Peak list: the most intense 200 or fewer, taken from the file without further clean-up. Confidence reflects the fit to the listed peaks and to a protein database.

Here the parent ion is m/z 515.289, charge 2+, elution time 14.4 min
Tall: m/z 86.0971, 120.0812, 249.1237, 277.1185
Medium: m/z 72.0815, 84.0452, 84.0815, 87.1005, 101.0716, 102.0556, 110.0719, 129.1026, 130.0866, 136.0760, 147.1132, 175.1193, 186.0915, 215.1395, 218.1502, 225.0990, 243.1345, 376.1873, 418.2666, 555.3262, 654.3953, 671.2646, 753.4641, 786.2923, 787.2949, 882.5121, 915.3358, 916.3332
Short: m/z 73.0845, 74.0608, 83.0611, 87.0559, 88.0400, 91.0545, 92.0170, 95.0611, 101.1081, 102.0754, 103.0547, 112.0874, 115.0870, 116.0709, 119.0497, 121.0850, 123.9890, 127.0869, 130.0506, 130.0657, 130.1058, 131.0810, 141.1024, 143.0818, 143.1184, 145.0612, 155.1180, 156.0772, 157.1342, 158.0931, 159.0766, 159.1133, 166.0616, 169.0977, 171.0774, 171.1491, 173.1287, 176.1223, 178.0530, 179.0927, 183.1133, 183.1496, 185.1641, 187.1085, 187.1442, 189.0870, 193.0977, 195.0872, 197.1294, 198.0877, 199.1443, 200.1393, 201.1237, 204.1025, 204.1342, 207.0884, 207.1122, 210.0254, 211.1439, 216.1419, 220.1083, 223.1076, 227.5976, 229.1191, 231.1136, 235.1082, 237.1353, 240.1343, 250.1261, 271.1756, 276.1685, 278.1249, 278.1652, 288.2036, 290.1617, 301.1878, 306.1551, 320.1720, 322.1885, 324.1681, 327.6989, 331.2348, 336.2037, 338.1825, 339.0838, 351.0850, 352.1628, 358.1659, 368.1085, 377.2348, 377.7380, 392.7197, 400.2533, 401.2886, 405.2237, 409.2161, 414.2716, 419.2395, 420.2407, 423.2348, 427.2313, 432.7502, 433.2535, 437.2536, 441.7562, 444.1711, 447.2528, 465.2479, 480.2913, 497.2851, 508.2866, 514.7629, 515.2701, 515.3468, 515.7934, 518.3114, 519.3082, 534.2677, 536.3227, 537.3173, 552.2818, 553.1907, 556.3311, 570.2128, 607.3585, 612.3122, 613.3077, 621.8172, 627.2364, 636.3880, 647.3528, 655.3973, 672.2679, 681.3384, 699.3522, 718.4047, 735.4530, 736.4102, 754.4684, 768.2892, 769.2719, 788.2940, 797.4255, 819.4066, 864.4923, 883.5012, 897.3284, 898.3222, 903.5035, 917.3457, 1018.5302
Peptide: FEVVHSLAK, 0.99
Modifications: none; Backbone bonds with an ion: 8 of 8; Specificity: one end was not made by the enzyme
Labelled peaks: 147.1132 is y1, 218.1502 is y2, 331.2348 is y3, 418.2666 is y4, 555.3262 is y5, 278.1652 is y5++, 654.3953 is y6, 327.6989 is y6++, 753.4641 is y7, 377.2348 is y7++, 882.5121 is y8, 441.7562 is y8++, 277.1185 is b2, 376.1873 is b3, 612.3122 is b5, 699.3522 is b6, 129.1026 is y1-H2O, 130.0866 is y1-NH3, 200.1393 is y2-H2O, 201.1237 is y2-NH3, 400.2533 is y4-H2O, 537.3173 is y5-H2O, 636.3880 is y6-H2O, 735.4530 is y7-H2O, 864.4923 is y8-H2O, 432.7502 is y8-H2O++, 681.3384 is b6-H2O, 249.1237 is a2, 171.1491 is int(VV-CO), 199.1443 is int(VV), 207.0884 is int(HS-H2O), 225.0990 is int(HS), 229.1191 is int(EV), 237.1353 is int(VH), 306.1551 is int(VHS-H2O), 320.1720 is int(HSL-H2O), 324.1681 is int(VHS), 336.2037 is int(VVH), 338.1825 is int(HSL), 423.2348 is int(VVHS), 437.2536 is int(VHSL), 465.2479 is int(EVVH), 72.0815 is imm. V, 84.0452 is imm. E-H2O, 84.0815 is imm. K-NH3, 86.0971 is imm. L/I, 101.1081 is imm. K, 102.0556 is imm. E, 110.0719 is imm. H, 120.0812 is imm. F, 73.0845 is imm. V iso1, 87.1005 is imm. L/I iso1, 121.0850 is imm. F iso1, 250.1261 is a2 iso1, 278.1249 is b2 iso1, 377.7380 is y7++ iso1, 433.2535 is y8-H2O++ iso1, 556.3311 is y5 iso1, 655.3973 is y6 iso1, 754.4684 is y7 iso1

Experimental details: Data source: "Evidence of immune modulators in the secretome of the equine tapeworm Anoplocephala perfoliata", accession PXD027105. Culture supernatant (DMEM, 39 °C, 5 h) centrifuged, filtered, concentrated, SEC-purified into EVs and EV-depleted ESP; EV surface shaved with trypsin (gel-free); EVs/ESP run on 1D SDS-PAGE, gel slices in-gel digested; nanoLC-MS/MS on Q Exactive HF. The sample: organism: Anoplocephala perfoliata; material: excretory-secretory products (culture supernatant of adult worms); medium: supplemented DMEM; time: 5 h in vitro maintenance. Proteins were cut into peptides with trypsin. These spectra were measured on Q Exactive HF.